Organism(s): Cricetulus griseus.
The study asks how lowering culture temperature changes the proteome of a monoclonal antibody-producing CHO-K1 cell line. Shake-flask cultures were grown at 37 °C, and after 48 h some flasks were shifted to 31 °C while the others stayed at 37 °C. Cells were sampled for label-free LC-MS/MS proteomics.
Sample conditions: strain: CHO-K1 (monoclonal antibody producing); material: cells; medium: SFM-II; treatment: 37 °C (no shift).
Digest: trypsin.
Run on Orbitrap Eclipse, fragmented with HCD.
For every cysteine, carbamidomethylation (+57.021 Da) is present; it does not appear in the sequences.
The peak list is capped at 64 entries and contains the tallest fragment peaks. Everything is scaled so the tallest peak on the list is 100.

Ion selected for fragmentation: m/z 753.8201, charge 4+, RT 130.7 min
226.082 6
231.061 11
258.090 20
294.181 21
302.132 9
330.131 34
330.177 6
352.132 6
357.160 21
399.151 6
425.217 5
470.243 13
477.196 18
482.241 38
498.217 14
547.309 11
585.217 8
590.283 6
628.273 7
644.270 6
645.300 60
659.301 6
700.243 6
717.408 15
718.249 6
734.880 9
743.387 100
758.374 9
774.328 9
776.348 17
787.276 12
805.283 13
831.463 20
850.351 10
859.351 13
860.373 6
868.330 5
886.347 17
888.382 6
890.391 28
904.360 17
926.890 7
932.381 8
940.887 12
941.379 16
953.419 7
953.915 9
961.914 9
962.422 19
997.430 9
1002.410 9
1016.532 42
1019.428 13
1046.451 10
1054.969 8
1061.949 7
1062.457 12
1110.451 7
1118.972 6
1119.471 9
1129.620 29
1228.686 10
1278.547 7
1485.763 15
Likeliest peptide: EDDKDDSVWFLDHDYLENMYGMFK (confident)
Molecular formula: C135H186N30O45S2 | Mass error: -3.9 ppm | Neutral mass: 3011.251 Da | Peptide ends: one end was not made by the enzyme | Residues whose order the peaks leave open: E1-D6, L11-D12, H13-D14, F23-K24
Peak assignments:
226.082 6 ?
231.061 11 internal DD
258.090 20 ?
294.181 21 y2
302.132 9 internal DSV
330.131 34 ?
330.177 6 ?
352.132 6 internal MYG
357.160 21 ?
399.151 6 ?
425.217 5 y3
470.243 13 ?
477.196 18 ?
482.241 38 y4
498.217 14 ?
547.309 11 ?
585.217 8 b5-H2O
590.283 6 ?
628.273 7 y5-NH3
644.270 6 ?
645.300 60 y5
659.301 6 ?
700.243 6 b6-H2O
717.408 15 ?
718.249 6 b6
734.880 9 ?
743.387 100 ?
758.374 9 ?
774.328 9 y12²⁺
776.348 17 y6
787.276 12 b7-H2O
805.283 13 b7
831.463 20 ?
850.351 10 b14-H2O²⁺
859.351 13 b14²⁺
860.373 6 ?
868.330 5 ?
886.347 17 b8-H2O
888.382 6 y14²⁺
890.391 28 y7
904.360 17 b8
926.890 7 ?
932.381 8 b15-NH3²⁺
940.887 12 b15²⁺
941.379 16 ?
953.419 7 y15-NH3²⁺
953.915 9 y15-NH3²⁺ isotope
961.914 9 y15²⁺
962.422 19 y15²⁺ isotope
997.430 9 b16²⁺
1002.410 9 y8-NH3
1016.532 42 ?
1019.428 13 y8
1046.451 10 y16-NH3²⁺
1054.969 8 y16²⁺
1061.949 7 b17²⁺
1062.457 12 b17²⁺ isotope
1110.451 7 b18-NH3²⁺
1118.972 6 b18²⁺
1119.471 9 b18²⁺ isotope
1129.620 29 ?
1228.686 10 ?
1278.547 7 y10-NH3
1485.763 15 ?